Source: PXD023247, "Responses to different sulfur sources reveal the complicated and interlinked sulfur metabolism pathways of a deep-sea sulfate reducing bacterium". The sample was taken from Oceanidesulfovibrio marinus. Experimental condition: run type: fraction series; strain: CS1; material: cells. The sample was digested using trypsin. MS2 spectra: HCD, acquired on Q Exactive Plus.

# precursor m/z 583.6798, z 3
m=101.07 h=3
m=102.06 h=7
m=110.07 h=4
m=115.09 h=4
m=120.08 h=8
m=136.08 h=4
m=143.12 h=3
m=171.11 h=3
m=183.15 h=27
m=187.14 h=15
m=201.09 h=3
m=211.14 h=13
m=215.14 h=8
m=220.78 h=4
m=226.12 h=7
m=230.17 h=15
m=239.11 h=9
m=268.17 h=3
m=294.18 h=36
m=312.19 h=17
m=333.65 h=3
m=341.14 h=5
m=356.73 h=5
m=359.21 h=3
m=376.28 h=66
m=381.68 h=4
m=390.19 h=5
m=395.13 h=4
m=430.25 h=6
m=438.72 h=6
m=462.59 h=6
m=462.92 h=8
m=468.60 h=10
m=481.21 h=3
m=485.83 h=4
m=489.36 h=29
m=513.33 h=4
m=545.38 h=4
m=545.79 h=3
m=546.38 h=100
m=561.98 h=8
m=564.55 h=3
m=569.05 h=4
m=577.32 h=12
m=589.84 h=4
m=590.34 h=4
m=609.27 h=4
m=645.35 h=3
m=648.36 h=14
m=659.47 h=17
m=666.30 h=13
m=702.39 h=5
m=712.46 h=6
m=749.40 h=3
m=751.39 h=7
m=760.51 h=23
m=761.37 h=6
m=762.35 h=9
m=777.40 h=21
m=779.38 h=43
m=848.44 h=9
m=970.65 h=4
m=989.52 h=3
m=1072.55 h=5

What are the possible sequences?
1. THNQQGLPITLGLK[TMT6plex] (confidence 0.99)

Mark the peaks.
546.38 y(3) | 376.28 y(1) | 779.38 b(7) | 294.18 int. PIT-H2O | 489.36 y(2) | 183.15 int. LP-CO | 760.51 y(5) | 312.19 int. PIT | 659.47 y(4) | 230.17 whole tag | 187.14 int. IT-CO | 211.14 int. LP | 666.30 b(6) | 762.35 b(7)-NH3 | 239.11 b(2) | 215.14 int. IT | 751.39 a(7) | 761.37 b(7)-H2O | 438.72 b(8)^2+ | 390.19 b(7)^2+ | 1072.55 b(10)-H2O | 609.27 b(5) | 970.65 y(7) | 110.07 H immonium | 485.83 y(7)^2+ | 381.68 b(7)-NH3^2+ | 143.12 int. GL-CO | 481.21 b(4) | 333.65 b(6)^2+ | 101.07 Q immonium | 268.17 int. GLP | 171.11 int. GL | 545.79 b(10)^2+ | 989.52 b(9)

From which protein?
Adenylosuccinate lyase (DQK91_02565, A0A6P1ZM09), residues 153 to 166.